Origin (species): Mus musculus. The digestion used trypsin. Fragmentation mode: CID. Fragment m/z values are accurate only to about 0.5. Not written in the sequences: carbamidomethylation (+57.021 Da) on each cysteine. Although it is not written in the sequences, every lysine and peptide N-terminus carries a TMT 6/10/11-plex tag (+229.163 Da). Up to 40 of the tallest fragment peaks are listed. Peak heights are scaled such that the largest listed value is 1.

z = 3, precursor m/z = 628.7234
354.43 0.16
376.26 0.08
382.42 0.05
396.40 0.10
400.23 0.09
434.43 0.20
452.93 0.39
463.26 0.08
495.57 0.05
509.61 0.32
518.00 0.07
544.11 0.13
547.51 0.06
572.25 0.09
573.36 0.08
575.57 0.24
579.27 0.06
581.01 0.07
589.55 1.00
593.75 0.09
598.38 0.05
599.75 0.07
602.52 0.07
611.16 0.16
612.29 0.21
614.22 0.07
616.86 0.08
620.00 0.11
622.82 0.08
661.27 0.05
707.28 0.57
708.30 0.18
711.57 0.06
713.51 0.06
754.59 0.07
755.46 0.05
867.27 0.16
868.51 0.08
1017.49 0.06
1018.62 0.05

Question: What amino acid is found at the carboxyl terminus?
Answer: K, lysine.

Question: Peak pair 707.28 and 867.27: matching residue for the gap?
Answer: Subtraction gives 159.99, which matches the residue mass of cysteine (C) with carbamidomethylation (160.03).

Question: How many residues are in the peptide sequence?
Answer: It has 12 residues.

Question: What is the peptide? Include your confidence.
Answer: LVHLVLLCPFSK
Estimated probability: 99%

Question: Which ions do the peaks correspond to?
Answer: 589.55 (b8++); 707.28 (y4); 452.93 (b6++); 509.61 (b7++); 434.43 (y5++); 708.30 (y4 M+1); 354.43 (y4++); 867.27 (y5); 396.40 (b5++); 376.26 (y1); 622.82 (precursor-H2O+++); 463.26 (y2); 579.27 (b3); 711.57 (b10++); 1017.49 (b7); 547.51 (y7++)

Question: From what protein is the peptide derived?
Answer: Divergent protein kinase domain 1B (Dipk1b, Q99ML4), residues 7 to 18.

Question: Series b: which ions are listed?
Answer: b3, b5, b6, b7, b8 and b10.

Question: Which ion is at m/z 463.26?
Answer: m/z 463.26 = y2; the last 2 residues (SK), charge 1+.

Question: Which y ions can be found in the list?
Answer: y1, y2, y4, y5 and y7.